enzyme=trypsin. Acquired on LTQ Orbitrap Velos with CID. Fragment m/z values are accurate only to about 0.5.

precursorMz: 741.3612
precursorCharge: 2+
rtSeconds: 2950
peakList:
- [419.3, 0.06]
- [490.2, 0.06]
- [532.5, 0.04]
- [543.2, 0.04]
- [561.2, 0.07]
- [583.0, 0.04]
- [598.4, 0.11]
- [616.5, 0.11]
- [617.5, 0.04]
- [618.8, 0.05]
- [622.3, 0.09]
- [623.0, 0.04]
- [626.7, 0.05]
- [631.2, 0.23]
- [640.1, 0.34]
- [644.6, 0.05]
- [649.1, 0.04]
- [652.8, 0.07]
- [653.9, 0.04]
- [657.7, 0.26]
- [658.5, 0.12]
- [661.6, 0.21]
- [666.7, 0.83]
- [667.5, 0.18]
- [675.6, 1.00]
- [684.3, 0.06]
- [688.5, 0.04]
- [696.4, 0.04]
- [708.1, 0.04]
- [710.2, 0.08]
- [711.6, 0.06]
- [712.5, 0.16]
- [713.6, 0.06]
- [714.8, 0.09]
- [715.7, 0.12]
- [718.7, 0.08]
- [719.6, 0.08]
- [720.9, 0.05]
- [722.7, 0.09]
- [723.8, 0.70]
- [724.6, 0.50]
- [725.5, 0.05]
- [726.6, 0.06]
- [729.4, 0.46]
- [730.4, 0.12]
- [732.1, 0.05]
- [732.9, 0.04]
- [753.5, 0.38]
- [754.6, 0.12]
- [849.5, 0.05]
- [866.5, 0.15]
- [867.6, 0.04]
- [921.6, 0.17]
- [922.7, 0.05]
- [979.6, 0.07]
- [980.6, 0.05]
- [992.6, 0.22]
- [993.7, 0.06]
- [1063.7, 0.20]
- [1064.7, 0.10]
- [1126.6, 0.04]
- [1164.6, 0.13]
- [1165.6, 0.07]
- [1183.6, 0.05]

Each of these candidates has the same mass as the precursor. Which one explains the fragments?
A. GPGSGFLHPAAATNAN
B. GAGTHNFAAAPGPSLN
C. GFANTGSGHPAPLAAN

Selected: A, GPGSGFLHPAAATNAN. The number of matched b and y ions is 19 for A, 6 for B and 3 for C.

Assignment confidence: 99%
Assignments: y4 (419.3) | y6 (561.2) | b7-H2O (598.4) | b7 (616.5) | b7 iso1 (617.5) | b14++ (640.1) | b15++ (675.6) | y8 (729.4) | y8 iso1 (730.4) | b8 (753.5) | b8 iso1 (754.6) | y9-NH3 (849.5) | y9 (866.5) | y9 iso1 (867.6) | b10 (921.6) | b10 iso1 (922.7) | y10 (979.6) | y10 iso1 (980.6) | b11 (992.6) | b11 iso1 (993.7) | b12 (1063.7) | b12 iso1 (1064.7) | y11 (1126.6) | b13 (1164.6) | y12 (1183.6)